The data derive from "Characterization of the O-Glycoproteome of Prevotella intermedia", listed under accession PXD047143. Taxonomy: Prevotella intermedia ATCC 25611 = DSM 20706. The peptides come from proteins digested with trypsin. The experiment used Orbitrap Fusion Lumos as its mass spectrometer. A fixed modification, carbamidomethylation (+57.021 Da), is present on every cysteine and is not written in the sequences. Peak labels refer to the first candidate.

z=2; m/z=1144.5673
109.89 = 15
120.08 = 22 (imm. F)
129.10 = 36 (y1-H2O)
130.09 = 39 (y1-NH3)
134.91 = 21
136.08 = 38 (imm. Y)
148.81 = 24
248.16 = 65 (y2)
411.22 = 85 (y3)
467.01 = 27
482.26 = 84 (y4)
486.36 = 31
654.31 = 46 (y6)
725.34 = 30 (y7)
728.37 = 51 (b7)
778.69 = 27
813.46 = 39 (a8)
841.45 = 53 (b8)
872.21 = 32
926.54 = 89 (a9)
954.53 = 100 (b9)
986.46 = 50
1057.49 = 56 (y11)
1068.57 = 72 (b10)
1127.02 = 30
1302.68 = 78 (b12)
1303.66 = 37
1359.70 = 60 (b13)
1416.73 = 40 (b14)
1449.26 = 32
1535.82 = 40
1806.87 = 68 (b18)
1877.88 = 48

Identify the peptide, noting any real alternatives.
* RNESLGALINYAGGFAGDAYTK: almost certain

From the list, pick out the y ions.
y2, y3, y4, y6, y7 and y11.